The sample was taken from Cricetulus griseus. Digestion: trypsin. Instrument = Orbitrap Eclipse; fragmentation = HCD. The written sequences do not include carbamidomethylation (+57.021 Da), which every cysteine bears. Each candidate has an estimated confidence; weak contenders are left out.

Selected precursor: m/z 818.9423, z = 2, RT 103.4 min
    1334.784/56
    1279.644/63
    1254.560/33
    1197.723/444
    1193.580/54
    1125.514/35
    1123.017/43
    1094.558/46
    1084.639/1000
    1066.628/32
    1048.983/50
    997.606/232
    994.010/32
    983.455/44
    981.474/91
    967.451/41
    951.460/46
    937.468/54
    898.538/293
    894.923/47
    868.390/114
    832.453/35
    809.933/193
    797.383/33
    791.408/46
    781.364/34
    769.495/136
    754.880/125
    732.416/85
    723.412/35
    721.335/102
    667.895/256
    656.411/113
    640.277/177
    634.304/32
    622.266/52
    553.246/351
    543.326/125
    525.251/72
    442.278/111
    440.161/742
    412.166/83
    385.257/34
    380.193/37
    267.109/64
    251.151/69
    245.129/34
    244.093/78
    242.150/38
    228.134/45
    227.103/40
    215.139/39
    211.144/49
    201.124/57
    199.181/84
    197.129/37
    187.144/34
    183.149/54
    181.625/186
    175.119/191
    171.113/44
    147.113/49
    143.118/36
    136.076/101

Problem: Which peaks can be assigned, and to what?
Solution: 175.119 y(1) +R, 385.257 y(3) +PL, 442.278 y(4) +G, 543.326 y(5) +T, 656.411 y(6) +L, 769.495 y(7) +L, 898.538 y(8) +E, 997.606 y(9) +V, 1084.639 y(10) +S, 1197.723 y(11) +L, 1334.784 y(12) +H, 667.895 y(12)²⁺, 732.416 y(13)²⁺ +E, 440.161 b(3) +(ac)-MEH, 553.246 b(4) +L, 640.277 b(5) +S, 868.390 b(7) +VE, 981.474 b(8) +L, 1094.558 b(9) +L, 1066.628 y(10)-H2O, 723.412 y(13)-H2O²⁺, 622.266 b(5)-H2O, 721.335 b(6)-H2O, 412.166 a(3), 525.251 a(4), 809.933 parent-H2O²⁺, 183.149 int(PL-CO), 187.144 int(LT-CO), 197.129 int(LT-H2O), 201.124 int(LS), 211.144 int(PL), 215.139 int(LT), 251.151 int(HL), 267.109 int(EH), 380.193 int(EHL)

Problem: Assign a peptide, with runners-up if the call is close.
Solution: (ac)-MEHLSVELLTGPLR
Probability correct: 99%
Alternative assignments: none found

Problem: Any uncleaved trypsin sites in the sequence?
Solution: None.